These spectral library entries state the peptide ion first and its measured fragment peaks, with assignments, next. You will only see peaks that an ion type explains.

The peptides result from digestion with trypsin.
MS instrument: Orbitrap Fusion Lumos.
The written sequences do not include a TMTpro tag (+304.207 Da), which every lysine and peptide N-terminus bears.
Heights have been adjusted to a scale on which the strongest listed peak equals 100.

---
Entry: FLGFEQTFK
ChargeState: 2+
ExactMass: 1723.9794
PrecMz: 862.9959
mz_values: [305.214, 318.180, 424.287, 451.319, 452.282, 537.371, 565.365, 598.387, 622.387, 699.434, 741.459, 769.455, 810.464, 827.493, 853.985, 870.502, 898.497, 938.521, 956.535, 1026.553, 1099.601, 1103.607, 1109.593, 1127.602, 1142.616, 1160.624, 1273.707, 1274.673]
intensity_values: [35, 3, 33, 65, 100, 10, 49, 41, 39, 45, 21, 31, 11, 33, 9, 9, 46, 6, 27, 41, 7, 12, 7, 31, 4, 42, 31, 18]
ann: ["tag ion", "internal-LGF", "a1", "y1", "b1", "a2", "b2", "y2", "b3", "y3", "a4", "b4", "y4-NH3", "y4", "prec-H2O^2", "a5", "b5", "y5-H2O", "y5", "b6", "a7", "y6", "b7-H2O", "b7", "y7-H2O", "y7", "y8", "b8"]
Probability correct: 99%

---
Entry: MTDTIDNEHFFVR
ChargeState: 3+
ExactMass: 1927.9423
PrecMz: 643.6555
mz_values: [110.071, 175.119, 217.081, 257.140, 267.109, 274.187, 285.133, 305.214, 353.195, 421.255, 436.255, 537.303, 568.323, 652.330, 705.382, 735.367, 753.377, 816.414, 834.425, 866.462, 981.493, 1046.464, 1063.492, 1176.574, 1224.571, 1493.700]
intensity_values: [30, 23, 8, 9, 7, 14, 8, 12, 22, 29, 35, 20, 77, 100, 66, 28, 80, 10, 21, 12, 19, 9, 51, 8, 7, 10]
ann: ["imm(H)", "y1", "internal-TD", "internal-HF-CO", "internal-EH", "y2", "internal-HF", "tag ion", "y5^2", "y3", "b1", "b2", "y4", "b3", "y5", "b4-H2O", "b4", "y6-H2O", "y6", "b5", "b6", "y8-NH3", "y8", "y9", "b8", "y12"]
Probability correct: 99%

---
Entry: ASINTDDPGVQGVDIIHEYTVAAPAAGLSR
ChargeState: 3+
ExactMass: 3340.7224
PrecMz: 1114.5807
mz_values: [110.071, 175.119, 254.150, 267.109, 376.252, 380.192, 382.208, 400.182, 432.256, 439.230, 463.283, 538.298, 548.373, 558.357, 576.366, 671.383, 690.410, 721.873, 742.420, 791.460, 813.457, 906.484, 912.525, 970.514, 1013.572, 1019.034, 1019.530, 1021.511, 1026.037, 1083.549, 1161.117, 1161.616, 1175.587, 1176.636, 1246.664, 1274.654, 1305.677, 1402.711, 1442.738, 1555.822, 1668.911, 1669.903, 1673.828, 1783.934, 1786.918, 1899.991]
intensity_values: [9, 5, 4, 9, 17, 5, 10, 9, 4, 4, 14, 4, 4, 5, 15, 42, 13, 17, 23, 7, 34, 20, 16, 5, 28, 5, 8, 100, 5, 9, 22, 42, 14, 43, 5, 22, 40, 6, 43, 13, 4, 7, 4, 8, 4, 4]
ann: ["imm(H)", "y1", "internal-PGV", "internal-HE", "b1", "internal-IHE", "internal-PGVQ", "internal-QGVD", "y4", "internal-PGVQG", "b2", "internal-PGVQGV", "a3", "b3-H2O", "b3", "y7", "b4", "y14^2", "y8", "b5", "y9", "b6", "y10", "y19^2", "y11", "b17^2", "b17^2 M+1", "b7", "y20-NH3^2", "b18^2", "y23^2", "y23^2 M+1", "b9", "y12", "a10", "b10", "y13", "b11", "y14", "y15", "y16", "y16 M+1", "b14", "y17", "b15", "b16"]
Probability correct: 99%

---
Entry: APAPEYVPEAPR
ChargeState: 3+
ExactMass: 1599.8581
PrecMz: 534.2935
mz_values: [136.075, 175.118, 199.107, 227.102, 255.145, 272.171, 285.155, 298.139, 305.214, 326.182, 343.208, 348.258, 376.252, 390.165, 395.191, 454.239, 472.250, 473.305, 516.347, 544.341, 552.277, 569.303, 668.371, 742.442, 770.436, 831.434, 905.506, 933.498, 942.464, 960.476, 1032.564, 1057.529]
intensity_values: [31, 3, 7, 23, 12, 5, 19, 5, 3, 5, 22, 4, 41, 9, 2, 2, 10, 4, 11, 79, 6, 100, 11, 5, 49, 17, 3, 9, 3, 7, 1, 4]
ann: ["imm(Y)", "y1", "internal-PE-CO", "internal-PE", "y2-NH3", "y2", "y5^2", "internal-APE", "tag ion", "y3-NH3", "y3", "a1", "b1", "internal-PEY", "internal-PAPE", "y4-H2O", "y4", "b2", "a3", "b3", "y5-NH3", "y5", "y6", "a5", "b5", "y7", "a6", "b6", "y8-H2O", "y8", "b7", "y9"]
Probability correct: 99%

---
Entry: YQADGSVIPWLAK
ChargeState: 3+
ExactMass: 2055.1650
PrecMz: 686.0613
mz_values: [159.091, 256.144, 284.138, 300.171, 305.214, 397.222, 451.319, 459.790, 468.278, 522.356, 596.336, 635.445, 650.345, 667.372, 782.397, 821.525, 839.418, 898.458, 908.441, 918.570, 926.452, 1007.511, 1025.520, 1026.522, 1138.604]
intensity_values: [11, 28, 50, 3, 10, 9, 61, 12, 14, 100, 25, 45, 4, 20, 14, 8, 13, 9, 38, 46, 49, 12, 33, 41, 11]
ann: ["imm(W)", "internal-PW-CO", "internal-PW", "internal-WL", "tag ion", "internal-IPW", "y1", "y5^2", "b1", "y2", "b2", "y3", "b3-NH3", "b3", "b4", "y4", "b5", "a6", "b6-H2O", "y5", "b6", "b7-H2O", "b7", "b7 M+1", "b8"]
Probability correct: 99%

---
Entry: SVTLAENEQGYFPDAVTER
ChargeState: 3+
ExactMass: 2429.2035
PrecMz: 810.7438
mz_values: [120.081, 201.087, 213.086, 226.082, 244.092, 284.124, 305.214, 315.129, 349.148, 392.248, 394.200, 405.209, 444.172, 463.319, 491.313, 504.277, 574.351, 575.312, 592.361, 677.453, 687.436, 690.340, 705.445, 776.483, 787.393, 905.524, 934.460, 1019.569, 1148.609, 1154.550, 1265.584, 1282.609]
intensity_values: [17, 9, 7, 14, 11, 8, 10, 6, 5, 11, 6, 13, 6, 8, 22, 8, 25, 58, 57, 8, 8, 9, 77, 57, 100, 43, 53, 14, 17, 47, 10, 13]
ann: ["imm(F)", "internal-AE", "internal-PD", "internal-EN-H2O", "internal-EN", "internal-PDA", "tag ion", "internal-AEN", "internal-QGY", "b1", "y7^2", "y3", "internal-AENE", "a2", "b2", "y4", "b3-H2O", "y5", "b3", "a4", "b4-H2O", "y6", "b4", "b5", "y7", "b6", "y8", "b7", "b8", "y10", "y11-NH3", "y11"]
Probability correct: 99%